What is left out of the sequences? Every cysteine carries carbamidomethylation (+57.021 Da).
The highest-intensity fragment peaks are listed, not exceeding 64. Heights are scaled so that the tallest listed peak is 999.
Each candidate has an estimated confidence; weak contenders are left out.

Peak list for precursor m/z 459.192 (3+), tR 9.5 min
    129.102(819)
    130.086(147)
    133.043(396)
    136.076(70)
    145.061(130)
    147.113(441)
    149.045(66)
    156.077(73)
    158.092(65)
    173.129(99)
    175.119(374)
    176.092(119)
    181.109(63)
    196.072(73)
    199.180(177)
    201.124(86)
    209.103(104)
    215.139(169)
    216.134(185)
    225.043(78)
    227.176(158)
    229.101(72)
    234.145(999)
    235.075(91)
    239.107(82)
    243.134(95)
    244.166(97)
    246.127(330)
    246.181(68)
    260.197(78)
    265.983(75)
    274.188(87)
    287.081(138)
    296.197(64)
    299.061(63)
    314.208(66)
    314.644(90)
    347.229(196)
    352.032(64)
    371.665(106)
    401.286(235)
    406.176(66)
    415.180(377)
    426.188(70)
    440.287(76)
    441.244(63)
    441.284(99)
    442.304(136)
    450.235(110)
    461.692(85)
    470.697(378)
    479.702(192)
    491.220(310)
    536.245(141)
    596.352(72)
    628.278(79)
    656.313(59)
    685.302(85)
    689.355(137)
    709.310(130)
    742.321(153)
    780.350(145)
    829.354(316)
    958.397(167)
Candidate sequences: {"GSCLESGGHSNDR": "confident"}
Formula: C51H82N20O23S | Calculated mass: 1374.5582 Da | Explained intensity: 34% | Cleavages seen: 9 of 12 | Species: Homo sapiens | Neutral mass: 1374.554 Da | Stretches of unproven order: G1-S2, S10-D12
Peak labels: 175.119 y(1)+, 491.220 y(4)+, 628.278 y(5)+, 314.644 y(5)++, 685.302 y(6)+, 742.321 y(7)+, 371.665 y(7)++, 829.354 y(8)+, 415.180 y(8)++, 958.397 y(9)+, 479.702 y(9)++, 536.245 y(10)++, 145.061 b(2)+, 158.092 y(1)-NH3+, 406.176 y(8)-H2O++, 470.697 y(9)-H2O++, 287.081 b(3)-H2O+, 133.043 imm. C(cam)

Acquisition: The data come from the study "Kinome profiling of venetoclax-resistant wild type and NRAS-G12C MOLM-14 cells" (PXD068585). Origin (species): Homo sapiens. Sample conditions: strain: MOLM-14; material: cells; genotype: NRAS G12C; extract: multiplexed kinase inhibitor bead enrichment. Enzymatic digestion was performed using trypsin. Which instrument and fragmentation? Q Exactive HF and HCD.